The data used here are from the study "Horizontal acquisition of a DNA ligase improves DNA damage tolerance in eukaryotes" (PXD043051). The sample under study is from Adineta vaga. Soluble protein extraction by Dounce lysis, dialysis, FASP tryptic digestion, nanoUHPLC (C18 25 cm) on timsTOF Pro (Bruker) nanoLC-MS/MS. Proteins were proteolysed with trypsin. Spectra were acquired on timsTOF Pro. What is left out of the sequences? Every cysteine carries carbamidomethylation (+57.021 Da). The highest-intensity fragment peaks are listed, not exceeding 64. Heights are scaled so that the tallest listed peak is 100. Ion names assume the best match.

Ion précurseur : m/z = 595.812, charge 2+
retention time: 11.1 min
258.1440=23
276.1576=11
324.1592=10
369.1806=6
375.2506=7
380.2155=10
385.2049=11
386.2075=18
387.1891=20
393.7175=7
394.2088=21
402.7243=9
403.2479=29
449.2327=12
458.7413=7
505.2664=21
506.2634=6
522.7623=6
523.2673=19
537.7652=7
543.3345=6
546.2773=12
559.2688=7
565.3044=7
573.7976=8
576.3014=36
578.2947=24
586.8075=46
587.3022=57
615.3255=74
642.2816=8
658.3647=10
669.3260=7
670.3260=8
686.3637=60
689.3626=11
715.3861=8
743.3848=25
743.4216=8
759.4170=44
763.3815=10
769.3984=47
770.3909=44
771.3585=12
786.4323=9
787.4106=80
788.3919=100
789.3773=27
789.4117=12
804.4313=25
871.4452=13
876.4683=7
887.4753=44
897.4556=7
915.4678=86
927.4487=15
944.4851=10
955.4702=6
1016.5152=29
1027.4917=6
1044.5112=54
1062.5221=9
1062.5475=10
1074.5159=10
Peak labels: 258.1440 = y2-H2O, 276.1576 = y2, 375.2506 = a3, 385.2049 = b7-H2O^2, 386.2075 = y3-H2O, 387.1891 = y3-NH3, 394.2088 = b7^2, 403.2479 = b3, 449.2327 = b8-H2O^2, 505.2664 = y4, 522.7623 = b9^2, 537.7652 = y9-NH3^2, 546.2773 = y9^2, 559.2688 = y5-NH3, 576.3014 = y5, 586.8075 = parent-H2O^2, 587.3022 = parent-NH3^2, 615.3255 = b5, 658.3647 = a6, 669.3260 = b6-NH3, 686.3637 = b6, 759.4170 = a7, 769.3984 = b7-H2O, 770.3909 = b7-NH3, 771.3585 = y7-NH3, 787.4106 = b7, 788.3919 = y7, 887.4753 = a8, 897.4556 = b8-H2O, 915.4678 = b8, 927.4487 = y8-NH3, 944.4851 = y8, 1016.5152 = a9, 1027.4917 = b9-NH3, 1044.5112 = b9, 1074.5159 = y9-NH3
Interpretation: VFRPDATQEK
ID confidence: 0.99
Modified residues: none; Theoretical neutral mass: 1189.6091 Da; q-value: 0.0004; Measured neutral mass: 1189.609 Da; Order not fixed by the main ion series: P4-D5